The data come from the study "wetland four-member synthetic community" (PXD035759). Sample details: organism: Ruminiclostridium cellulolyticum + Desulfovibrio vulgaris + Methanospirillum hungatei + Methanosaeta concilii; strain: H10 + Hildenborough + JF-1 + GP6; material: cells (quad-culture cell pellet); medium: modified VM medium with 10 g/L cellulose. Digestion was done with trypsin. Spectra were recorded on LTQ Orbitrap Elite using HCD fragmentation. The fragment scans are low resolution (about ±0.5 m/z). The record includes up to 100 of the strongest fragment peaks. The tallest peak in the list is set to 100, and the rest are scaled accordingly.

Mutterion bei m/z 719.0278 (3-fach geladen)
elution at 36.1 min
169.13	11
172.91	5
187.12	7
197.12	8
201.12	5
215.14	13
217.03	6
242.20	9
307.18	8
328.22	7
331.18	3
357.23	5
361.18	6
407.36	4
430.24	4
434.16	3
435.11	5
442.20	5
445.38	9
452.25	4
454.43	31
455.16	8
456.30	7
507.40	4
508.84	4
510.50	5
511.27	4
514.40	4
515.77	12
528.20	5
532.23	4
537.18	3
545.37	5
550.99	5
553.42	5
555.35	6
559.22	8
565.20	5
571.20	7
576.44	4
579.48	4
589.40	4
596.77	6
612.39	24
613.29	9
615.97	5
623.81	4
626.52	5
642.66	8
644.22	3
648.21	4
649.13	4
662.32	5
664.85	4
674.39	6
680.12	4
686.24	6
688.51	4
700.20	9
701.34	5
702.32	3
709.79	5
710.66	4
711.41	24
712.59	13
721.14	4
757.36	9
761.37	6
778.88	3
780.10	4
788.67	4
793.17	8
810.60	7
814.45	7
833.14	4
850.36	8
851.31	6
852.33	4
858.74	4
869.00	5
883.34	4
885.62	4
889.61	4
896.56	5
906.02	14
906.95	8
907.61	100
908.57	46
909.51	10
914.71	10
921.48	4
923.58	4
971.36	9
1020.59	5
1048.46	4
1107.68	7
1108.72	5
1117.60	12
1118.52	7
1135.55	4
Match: VDIQDADGSM[+15.9949]SLPVVGGTHLK, high
Elemental formula: C91H151N25O33S
Mass error: -0.5 ppm
Share of listed intensity explained: 50%
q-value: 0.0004
Source protein: DUF362 domain-containing protein (Ccel_0906, B8I8P5)
Protein positions: 150-170
Protein's organism: Ruminiclostridium cellulolyticum
Peak annotations:
- y9+, 907.61
- y9+ 13C, 908.57
- y9++, 454.43
- y7+, 711.41
- y6+, 612.39
- b2+, 215.14
- y7+ 13C, 712.59
- b10-H2O++, 515.77
- y18++, 914.71
- y19++, 971.36
- y14++, 700.20
- b7+, 757.36
- y6+ 13C, 613.29
- y2-H2O+, 242.20
- y17++, 850.36
- b2-H2O+, 197.12
- b8+, 814.45
- y8+, 810.60
- b3+, 328.22
- y11+, 1107.68
- a2+, 187.12
- y5+, 555.35
- y10+, 1020.59
- y11+ 13C, 1108.72
- b11+, 1135.55
- b10+, 1048.46